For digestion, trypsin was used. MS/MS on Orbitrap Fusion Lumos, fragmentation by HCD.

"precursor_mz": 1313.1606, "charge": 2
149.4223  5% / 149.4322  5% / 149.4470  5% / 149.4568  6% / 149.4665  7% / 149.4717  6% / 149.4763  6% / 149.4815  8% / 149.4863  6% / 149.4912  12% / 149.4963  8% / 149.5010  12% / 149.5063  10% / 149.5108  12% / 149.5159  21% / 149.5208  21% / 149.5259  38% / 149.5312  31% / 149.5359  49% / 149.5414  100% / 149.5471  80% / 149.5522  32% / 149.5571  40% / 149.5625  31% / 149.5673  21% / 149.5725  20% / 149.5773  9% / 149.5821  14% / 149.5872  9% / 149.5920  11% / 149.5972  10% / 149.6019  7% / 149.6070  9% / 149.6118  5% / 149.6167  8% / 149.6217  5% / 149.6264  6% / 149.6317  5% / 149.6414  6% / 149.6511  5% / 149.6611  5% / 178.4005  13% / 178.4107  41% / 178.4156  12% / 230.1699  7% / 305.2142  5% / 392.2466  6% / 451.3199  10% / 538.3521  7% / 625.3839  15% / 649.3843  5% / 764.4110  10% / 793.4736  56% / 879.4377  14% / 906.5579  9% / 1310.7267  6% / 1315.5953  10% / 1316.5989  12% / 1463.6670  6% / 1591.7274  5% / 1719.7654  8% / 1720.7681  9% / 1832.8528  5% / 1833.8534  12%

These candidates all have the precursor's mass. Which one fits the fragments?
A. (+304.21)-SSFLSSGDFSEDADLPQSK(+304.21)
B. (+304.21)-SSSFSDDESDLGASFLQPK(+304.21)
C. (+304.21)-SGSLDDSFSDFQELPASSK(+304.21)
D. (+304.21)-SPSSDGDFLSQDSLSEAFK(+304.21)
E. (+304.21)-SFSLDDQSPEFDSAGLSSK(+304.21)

C: (+304.21)-SGSLDDSFSDFQELPASSK(+304.21). The b and y ion matches total 3 for A, 2 for B, 13 for C, 2 for D and 4 for E.

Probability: 99%
Interpreted peaks:
305.2142 → whole tag
392.2466 → b1
451.3199 → y1
538.3521 → y2
625.3839 → y3
649.3843 → b4
764.4110 → b5
793.4736 → y5
879.4377 → b6
906.5579 → y6
1310.7267 → y9
1315.5953 → b10
1316.5989 → b10 iso1
1719.7654 → b13
1720.7681 → b13 iso1
1832.8528 → b14